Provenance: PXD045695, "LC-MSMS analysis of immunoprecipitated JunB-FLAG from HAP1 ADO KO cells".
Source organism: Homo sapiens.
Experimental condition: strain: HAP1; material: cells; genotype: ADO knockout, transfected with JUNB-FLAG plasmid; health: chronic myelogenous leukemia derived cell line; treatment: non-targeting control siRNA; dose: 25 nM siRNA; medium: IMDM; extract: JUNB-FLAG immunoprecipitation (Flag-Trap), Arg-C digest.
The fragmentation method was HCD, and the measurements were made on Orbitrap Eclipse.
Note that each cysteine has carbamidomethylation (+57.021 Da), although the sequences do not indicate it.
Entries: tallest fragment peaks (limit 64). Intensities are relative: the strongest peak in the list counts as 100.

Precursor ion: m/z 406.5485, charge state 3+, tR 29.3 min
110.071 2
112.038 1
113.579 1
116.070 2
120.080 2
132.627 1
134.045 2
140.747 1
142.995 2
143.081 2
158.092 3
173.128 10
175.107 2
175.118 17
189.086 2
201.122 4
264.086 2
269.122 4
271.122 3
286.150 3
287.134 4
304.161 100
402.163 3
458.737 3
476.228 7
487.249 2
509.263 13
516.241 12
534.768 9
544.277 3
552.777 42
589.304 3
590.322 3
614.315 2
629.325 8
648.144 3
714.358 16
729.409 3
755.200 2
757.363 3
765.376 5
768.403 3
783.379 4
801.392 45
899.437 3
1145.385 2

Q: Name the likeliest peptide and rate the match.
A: ISTMRLPDER
Conf.: 0.99

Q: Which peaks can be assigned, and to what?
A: 175.118 -> y1, 304.161 -> y2, 516.241 -> y4, 629.325 -> y5, 458.737 -> y7^2+, 509.263 -> y8^2+, 552.777 -> y9^2+, 201.122 -> b2, 158.092 -> y1-NH3, 286.150 -> y2-H2O, 287.134 -> y2-NH3, 402.163 -> y3-NH3, 768.403 -> y6-NH3, 899.437 -> y7-NH3, 173.128 -> a2, 189.086 -> int(ST), 476.228 -> int(STMR)

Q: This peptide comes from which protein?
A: Insulin-like growth factor-binding protein 2 (IGFBP2, P18065), residues 238 to 247.